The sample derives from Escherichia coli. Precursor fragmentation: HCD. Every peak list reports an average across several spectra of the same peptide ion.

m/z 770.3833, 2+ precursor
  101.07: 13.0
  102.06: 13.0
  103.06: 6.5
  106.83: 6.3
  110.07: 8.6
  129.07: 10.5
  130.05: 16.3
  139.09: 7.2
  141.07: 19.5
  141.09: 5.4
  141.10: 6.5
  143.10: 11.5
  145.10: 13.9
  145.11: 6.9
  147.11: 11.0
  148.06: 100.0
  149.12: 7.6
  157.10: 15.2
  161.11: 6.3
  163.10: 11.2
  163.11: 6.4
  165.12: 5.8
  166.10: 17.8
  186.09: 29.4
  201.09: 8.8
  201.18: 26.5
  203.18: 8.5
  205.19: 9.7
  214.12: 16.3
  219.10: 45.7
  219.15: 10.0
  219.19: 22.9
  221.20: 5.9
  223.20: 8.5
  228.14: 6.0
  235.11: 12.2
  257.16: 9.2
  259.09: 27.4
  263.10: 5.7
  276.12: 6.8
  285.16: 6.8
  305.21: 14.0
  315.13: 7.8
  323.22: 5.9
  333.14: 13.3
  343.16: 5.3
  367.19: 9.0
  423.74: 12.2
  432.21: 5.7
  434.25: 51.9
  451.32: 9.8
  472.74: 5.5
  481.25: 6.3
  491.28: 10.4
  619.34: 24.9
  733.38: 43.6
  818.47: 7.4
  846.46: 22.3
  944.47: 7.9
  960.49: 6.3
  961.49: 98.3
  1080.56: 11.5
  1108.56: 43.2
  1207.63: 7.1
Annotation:
148.06 y1
219.10 y2
276.12 y3
333.14 y4
432.21 y5
434.25 b1
491.28 b2
619.34 b3
733.38 b4
846.46 b5
961.49 b6
1108.56 b7
1207.63 b8
130.05 y1-18
201.09 y2-18
315.13 y4-18
944.47 b6-17
818.47 a5
1080.56 a7
129.07 internal GA
157.10 internal VG
186.09 internal GQ
214.12 internal VGG
228.14 internal NL
235.11 internal DF-28
263.10 internal DF
285.16 internal VGGA
343.16 internal NLD
101.07 immonium Q
102.06 immonium E
305.21 cleaved tag
Shortlist:
1) (itraq8)-EGQNLDFVGGAE - confident, 99%
Matched intensity: 67%; Protein: Large ribosomal subunit protein uL23 (rplW, P0ADZ0)